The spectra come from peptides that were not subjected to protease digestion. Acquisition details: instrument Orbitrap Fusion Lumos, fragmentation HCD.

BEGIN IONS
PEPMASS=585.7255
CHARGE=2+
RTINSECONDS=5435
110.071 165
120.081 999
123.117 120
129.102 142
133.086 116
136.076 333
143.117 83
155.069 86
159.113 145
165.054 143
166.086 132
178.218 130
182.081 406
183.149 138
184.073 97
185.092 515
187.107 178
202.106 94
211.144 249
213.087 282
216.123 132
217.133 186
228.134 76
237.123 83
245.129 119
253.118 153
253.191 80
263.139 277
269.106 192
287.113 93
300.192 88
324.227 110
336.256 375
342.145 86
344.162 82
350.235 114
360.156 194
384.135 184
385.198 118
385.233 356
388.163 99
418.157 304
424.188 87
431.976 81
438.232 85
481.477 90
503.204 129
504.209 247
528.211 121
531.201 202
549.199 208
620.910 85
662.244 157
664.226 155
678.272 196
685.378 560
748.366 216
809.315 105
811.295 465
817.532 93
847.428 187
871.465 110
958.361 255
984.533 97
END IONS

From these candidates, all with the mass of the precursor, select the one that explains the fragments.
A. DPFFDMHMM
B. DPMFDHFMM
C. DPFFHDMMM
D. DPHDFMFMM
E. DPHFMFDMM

Answer: A
Looking at matched b and y ions, we get 8 for A, 3 for B, 6 for C, 3 for D and 4 for E.

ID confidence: secure
Fragment annotation: 110.07 -> imm(H), 120.08 -> imm(F), 185.09 -> a2, 213.09 -> b2, 342.15 -> b3-H2O, 360.16 -> b3, 384.14 -> DMH internal, 418.16 -> y3, 528.21 -> y8^2+, 531.20 -> FDMH internal, 549.20 -> y4, 664.23 -> y5, 811.30 -> y6, 958.36 -> y7